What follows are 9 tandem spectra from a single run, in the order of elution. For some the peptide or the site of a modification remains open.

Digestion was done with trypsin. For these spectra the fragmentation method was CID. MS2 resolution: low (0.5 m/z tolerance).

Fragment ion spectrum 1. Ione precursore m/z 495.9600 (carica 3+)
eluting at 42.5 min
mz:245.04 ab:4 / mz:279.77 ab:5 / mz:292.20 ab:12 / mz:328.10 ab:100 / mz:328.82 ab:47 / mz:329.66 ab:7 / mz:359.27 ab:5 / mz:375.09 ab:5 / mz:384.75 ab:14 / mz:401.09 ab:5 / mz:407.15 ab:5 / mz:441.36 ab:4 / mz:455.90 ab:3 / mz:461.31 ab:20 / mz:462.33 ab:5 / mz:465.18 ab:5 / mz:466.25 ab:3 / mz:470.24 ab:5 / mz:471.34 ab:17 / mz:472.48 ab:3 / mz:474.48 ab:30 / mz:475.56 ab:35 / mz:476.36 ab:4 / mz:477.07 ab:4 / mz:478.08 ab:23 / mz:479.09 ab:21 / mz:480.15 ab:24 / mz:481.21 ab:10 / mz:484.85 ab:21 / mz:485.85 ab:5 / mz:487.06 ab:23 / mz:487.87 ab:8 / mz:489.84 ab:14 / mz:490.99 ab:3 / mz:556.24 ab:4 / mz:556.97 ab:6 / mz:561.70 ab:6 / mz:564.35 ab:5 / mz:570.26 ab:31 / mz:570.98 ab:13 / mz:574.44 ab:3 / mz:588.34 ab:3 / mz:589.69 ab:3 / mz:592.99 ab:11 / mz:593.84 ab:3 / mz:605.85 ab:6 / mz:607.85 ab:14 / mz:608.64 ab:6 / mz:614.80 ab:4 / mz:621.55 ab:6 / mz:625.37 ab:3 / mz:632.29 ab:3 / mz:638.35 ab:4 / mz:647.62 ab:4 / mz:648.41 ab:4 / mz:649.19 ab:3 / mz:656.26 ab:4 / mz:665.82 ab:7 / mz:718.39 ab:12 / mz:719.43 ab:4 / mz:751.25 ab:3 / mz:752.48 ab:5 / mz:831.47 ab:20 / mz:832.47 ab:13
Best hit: [Carbamidomethyl]-LRRGDLPFVVTR (tentative, 50%) or LRRGD[Carbamidomethyl]LPFVVTR (speculative, 25%)
Fragment assignments, assuming the first:
- 328.10: b5++
- 831.47: y7+
- 384.75: b6++
- 832.47: y7+ isotope
- 718.39: y6+
- 375.09: y3+
- 719.43: y6+ isotope

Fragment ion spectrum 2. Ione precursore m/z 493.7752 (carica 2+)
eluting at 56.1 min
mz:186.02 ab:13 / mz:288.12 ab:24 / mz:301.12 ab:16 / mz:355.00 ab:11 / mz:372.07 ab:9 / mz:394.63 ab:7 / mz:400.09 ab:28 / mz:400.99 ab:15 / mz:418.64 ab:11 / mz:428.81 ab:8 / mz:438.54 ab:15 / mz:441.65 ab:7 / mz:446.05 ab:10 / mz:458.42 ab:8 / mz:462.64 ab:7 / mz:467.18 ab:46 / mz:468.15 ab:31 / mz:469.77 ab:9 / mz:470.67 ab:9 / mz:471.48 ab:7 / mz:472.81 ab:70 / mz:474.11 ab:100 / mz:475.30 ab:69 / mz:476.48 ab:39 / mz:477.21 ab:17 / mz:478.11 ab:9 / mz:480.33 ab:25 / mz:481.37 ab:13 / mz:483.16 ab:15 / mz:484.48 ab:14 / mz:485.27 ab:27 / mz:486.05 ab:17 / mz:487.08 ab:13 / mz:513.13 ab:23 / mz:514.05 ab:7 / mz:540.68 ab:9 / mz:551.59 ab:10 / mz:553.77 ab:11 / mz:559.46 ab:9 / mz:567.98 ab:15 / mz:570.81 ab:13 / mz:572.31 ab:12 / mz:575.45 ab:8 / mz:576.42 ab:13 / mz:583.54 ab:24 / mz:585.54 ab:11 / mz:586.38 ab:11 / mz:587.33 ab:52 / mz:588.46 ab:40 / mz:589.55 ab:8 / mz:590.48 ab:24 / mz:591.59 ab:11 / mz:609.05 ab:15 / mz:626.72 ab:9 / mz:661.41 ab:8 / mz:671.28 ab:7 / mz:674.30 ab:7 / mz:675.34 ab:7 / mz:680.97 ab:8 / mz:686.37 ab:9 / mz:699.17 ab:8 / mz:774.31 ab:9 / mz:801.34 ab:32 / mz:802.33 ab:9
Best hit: [Carbamidomethyl]-AGDVLWLR (tentative, 55%)
Fragment assignments:
- 474.11: y3+
- 587.33: y4+
- 801.34: y6+
- 400.09: b4+
- 288.12: y2+
- 513.13: b5+
- 301.12: b3+
- 186.02: b2+
- 802.33: y6+ isotope
- 686.37: y5+
- 699.17: b6+
- 514.05: b5+ isotope
- 671.28: a6+

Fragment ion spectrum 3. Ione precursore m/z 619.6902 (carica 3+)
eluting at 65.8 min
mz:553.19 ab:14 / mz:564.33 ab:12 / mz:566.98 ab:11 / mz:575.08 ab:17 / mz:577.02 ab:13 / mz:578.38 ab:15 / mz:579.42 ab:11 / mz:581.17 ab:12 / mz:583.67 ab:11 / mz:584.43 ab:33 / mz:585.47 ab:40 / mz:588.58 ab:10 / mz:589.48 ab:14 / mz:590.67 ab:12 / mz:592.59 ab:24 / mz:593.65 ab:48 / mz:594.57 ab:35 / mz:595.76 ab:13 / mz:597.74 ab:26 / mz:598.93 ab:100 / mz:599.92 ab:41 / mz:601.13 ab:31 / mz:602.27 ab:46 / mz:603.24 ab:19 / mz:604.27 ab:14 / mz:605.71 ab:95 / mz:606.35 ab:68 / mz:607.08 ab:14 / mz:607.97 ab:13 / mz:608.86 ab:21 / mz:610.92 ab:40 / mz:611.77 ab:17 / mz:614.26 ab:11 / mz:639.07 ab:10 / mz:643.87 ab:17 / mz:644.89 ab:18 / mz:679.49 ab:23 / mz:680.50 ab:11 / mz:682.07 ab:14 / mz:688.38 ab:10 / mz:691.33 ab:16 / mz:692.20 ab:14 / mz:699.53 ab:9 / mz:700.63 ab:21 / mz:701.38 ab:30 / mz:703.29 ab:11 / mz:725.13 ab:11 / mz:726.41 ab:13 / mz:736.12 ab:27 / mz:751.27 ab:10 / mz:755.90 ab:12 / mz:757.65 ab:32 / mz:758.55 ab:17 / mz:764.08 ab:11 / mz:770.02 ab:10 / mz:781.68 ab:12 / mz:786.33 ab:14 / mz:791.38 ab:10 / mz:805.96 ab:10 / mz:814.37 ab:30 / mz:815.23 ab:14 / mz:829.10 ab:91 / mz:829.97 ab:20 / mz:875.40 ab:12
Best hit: SLGEIAALTSKLGD[Carbamidomethyl]LRR (speculative, 35%) or SLGEIAALTSK[Carbamidomethyl]LGDLRR (speculative, 20%)
Fragment assignments, assuming the first:
- 829.10: y15++
- 736.12: y13++
- 679.49: y12++
- 786.33: y6+
- 764.08: b15++

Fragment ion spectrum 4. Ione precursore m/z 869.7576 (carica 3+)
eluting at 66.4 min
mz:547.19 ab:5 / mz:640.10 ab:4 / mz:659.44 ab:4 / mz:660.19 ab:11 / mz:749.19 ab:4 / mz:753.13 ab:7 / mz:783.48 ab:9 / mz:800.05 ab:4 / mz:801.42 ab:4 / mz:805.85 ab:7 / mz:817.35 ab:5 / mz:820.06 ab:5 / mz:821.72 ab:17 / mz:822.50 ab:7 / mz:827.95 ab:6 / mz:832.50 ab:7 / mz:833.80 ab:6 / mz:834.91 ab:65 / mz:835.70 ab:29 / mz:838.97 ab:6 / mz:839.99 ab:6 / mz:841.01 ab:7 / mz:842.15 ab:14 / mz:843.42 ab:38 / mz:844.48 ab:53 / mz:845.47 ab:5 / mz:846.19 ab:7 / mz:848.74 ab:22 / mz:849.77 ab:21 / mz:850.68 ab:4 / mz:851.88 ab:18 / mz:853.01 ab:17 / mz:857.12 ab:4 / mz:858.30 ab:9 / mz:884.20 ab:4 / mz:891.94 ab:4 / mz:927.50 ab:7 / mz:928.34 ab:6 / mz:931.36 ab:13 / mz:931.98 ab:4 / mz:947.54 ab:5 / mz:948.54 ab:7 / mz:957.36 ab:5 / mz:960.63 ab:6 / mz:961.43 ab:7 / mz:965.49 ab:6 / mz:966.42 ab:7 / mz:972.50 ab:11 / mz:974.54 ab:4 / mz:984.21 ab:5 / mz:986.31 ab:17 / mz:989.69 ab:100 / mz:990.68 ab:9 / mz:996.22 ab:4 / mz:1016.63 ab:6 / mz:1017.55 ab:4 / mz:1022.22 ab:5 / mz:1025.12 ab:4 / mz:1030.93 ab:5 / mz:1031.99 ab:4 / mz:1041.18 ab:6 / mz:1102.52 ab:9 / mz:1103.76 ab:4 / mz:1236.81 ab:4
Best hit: no reliable match

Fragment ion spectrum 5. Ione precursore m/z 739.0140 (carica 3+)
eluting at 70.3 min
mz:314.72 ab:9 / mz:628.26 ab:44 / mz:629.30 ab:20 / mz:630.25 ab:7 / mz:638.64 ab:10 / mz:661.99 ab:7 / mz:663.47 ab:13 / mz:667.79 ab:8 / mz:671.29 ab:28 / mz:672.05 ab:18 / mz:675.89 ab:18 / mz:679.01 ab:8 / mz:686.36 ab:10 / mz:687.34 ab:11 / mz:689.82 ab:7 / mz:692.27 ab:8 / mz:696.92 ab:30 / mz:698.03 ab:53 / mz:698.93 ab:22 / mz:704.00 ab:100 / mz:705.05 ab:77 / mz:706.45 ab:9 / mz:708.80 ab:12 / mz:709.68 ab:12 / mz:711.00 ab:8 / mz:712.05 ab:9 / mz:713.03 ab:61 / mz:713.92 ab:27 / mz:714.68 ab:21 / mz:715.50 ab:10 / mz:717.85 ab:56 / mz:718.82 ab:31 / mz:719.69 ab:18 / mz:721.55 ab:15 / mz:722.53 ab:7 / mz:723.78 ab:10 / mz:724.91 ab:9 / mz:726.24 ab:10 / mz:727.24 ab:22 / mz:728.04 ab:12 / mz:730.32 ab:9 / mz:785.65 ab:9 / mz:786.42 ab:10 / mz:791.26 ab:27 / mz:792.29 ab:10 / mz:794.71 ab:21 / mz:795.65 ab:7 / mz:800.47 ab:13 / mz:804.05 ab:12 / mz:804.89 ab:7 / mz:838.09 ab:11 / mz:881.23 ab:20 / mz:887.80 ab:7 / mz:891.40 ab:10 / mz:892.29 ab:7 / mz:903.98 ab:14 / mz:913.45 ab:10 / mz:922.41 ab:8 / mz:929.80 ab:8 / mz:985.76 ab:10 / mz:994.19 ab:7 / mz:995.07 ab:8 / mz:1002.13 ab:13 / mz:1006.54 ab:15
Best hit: VDQVLHTQTDADPAE[Carbamidomethyl]EYAR (speculative, 15%) or VDQVLHTQTDADPAEE[Carbamidomethyl]YAR (speculative, 15%)
Fragment assignments, assuming the first:
- 903.98: b16++
- 985.76: b17++
- 712.05: y12++
- 692.27: b6+
- 711.00: b13++
- 887.80: y15++

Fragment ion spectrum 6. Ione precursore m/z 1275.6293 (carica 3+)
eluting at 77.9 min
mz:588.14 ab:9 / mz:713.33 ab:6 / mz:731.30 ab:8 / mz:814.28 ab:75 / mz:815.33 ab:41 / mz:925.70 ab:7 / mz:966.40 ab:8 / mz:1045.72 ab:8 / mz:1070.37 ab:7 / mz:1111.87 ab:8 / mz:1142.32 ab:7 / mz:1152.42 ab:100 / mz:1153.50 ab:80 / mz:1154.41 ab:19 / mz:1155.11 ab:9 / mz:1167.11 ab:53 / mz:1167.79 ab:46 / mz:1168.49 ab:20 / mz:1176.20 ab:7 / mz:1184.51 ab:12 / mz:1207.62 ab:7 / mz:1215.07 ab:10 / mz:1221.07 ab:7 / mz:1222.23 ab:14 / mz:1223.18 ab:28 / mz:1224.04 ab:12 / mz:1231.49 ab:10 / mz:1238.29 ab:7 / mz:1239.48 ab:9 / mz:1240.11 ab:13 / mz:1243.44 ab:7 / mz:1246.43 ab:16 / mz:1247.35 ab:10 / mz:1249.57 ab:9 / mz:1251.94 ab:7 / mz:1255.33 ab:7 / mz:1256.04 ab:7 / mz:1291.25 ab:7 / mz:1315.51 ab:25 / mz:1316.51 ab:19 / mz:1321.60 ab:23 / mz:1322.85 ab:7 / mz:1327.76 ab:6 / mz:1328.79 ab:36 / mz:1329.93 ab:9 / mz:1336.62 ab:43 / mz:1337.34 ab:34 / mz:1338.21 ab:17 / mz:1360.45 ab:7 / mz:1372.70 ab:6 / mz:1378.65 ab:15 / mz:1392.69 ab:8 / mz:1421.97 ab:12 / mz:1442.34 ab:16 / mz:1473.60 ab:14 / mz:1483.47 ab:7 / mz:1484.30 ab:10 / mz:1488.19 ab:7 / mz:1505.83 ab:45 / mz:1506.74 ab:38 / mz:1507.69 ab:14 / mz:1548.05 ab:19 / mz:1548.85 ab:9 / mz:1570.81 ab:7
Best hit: QVYQIVKPLNPN[Deamidated]FC[Carbamidomethyl]FLQC[Carbamidomethyl]TSAYPLQPEDANLR (speculative, 25%) or QVYQIVKPLNPNFC[Carbamidomethyl]FLQC[Carbamidomethyl]TSAYPLQPEDAN[Deamidated]LR (speculative, 20%) or QVYQIVKPLNPNFC[Carbamidomethyl]FLQ[Deamidated]C[Carbamidomethyl]TSAYPLQPEDANLR (speculative, 20%) or QVYQIVKPLN[Deamidated]PNFC[Carbamidomethyl]FLQC[Carbamidomethyl]TSAYPLQPEDANLR (speculative, 15%)
Fragment assignments, assuming the first:
- 1152.42: y10+
- 1153.50: y10+ isotope
- 814.28: y7+
- 1505.83: b25++
- 815.33: y7+ isotope
- 1337.34: b22++
- 1315.51: y11+
- 1321.60: y22++
- 1548.05: y26++
- 1316.51: y11+ isotope
- 1442.34: b24++
- 1246.43: b21-H2O++
- 1378.65: y23++ or b12-NH3+
- 1473.60: y13+
- 588.14: y5+
- 731.30: b6+
- 1483.47: y25++
- 713.33: b6-H2O+

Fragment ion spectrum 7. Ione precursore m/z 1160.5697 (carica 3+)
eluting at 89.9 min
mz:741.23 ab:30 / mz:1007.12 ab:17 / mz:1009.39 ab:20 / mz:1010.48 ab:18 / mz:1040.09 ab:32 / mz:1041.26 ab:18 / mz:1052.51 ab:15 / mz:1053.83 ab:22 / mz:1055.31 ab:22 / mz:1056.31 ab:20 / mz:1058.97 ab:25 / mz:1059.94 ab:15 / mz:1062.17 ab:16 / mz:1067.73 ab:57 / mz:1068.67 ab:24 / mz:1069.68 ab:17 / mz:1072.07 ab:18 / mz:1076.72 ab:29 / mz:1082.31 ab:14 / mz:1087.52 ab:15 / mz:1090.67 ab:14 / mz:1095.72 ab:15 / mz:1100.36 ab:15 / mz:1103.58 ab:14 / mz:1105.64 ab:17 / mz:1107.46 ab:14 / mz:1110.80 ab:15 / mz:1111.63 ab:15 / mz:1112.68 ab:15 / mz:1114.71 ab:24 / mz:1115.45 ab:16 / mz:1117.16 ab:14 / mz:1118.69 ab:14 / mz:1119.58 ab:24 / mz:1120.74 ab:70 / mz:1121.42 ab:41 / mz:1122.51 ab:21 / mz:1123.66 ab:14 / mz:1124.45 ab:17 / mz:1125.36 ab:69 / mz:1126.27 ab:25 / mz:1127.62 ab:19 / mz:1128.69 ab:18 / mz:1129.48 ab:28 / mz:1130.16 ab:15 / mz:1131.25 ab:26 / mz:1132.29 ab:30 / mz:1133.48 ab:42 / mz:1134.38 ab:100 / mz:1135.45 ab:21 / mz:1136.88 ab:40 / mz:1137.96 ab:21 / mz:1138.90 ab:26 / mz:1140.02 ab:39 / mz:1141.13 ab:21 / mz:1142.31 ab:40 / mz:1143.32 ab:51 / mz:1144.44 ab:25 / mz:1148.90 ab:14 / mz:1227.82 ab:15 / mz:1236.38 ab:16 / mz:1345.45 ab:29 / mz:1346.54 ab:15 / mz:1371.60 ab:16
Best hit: unassigned

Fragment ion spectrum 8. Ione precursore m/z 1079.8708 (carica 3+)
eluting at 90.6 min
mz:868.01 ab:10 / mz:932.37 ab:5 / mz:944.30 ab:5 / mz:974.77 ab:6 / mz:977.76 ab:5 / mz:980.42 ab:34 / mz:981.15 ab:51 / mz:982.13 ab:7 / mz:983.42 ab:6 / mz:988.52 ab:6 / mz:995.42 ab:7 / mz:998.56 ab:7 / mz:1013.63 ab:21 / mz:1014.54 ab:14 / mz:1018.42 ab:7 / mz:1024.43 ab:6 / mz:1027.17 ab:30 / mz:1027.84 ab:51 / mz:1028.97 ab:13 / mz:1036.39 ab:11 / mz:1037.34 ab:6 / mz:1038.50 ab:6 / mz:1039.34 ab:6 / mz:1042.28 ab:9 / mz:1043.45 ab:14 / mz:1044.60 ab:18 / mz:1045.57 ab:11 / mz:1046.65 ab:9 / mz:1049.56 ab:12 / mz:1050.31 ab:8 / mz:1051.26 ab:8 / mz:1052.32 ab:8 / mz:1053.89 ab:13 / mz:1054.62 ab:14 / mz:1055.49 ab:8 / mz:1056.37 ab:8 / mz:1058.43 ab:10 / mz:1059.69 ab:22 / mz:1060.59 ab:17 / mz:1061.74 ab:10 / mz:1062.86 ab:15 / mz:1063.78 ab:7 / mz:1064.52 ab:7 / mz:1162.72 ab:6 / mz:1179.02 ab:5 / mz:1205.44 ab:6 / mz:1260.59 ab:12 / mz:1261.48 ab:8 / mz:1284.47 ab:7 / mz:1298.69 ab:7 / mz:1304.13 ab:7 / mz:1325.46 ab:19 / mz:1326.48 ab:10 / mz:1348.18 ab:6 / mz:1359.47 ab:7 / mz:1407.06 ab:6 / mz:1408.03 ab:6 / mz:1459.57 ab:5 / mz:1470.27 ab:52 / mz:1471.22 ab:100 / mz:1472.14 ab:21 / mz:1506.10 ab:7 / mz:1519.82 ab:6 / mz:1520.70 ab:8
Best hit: no reliable match

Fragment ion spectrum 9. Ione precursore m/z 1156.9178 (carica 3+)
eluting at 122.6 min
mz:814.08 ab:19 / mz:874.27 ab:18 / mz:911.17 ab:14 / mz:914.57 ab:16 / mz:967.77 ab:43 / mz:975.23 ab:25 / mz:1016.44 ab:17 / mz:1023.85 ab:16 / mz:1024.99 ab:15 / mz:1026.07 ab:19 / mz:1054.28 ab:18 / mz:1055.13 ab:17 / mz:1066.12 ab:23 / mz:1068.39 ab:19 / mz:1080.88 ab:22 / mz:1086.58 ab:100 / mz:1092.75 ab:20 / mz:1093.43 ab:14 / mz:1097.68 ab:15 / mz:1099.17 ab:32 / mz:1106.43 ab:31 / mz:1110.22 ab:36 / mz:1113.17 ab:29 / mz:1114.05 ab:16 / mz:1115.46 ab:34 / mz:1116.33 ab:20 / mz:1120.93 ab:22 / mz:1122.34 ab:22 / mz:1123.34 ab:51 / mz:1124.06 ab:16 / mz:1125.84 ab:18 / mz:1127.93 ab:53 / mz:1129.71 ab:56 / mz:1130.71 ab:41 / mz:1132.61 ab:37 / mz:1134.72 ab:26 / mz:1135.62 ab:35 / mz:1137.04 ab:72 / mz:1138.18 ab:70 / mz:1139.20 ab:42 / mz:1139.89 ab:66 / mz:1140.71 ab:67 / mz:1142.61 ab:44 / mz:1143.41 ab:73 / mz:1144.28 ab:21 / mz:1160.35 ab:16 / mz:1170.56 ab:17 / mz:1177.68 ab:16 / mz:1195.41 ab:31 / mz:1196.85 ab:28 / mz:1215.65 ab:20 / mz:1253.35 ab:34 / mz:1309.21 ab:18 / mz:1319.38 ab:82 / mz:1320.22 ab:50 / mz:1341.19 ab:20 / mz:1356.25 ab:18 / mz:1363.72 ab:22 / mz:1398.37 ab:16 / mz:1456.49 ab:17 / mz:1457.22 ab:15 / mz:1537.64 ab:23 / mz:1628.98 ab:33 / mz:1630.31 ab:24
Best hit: PNPSC[Carbamidomethyl]TSSPGPLPEEIRNLLADVETFVADTLK at M+1 (tentative, 40%)
Fragment assignments:
- 1086.58: y30+++
- 1319.38: y24++
- 1137.04: y20++
- 967.77: b18++
- 1628.98: y30++
- 1195.41: b12+
- 1457.22: y27++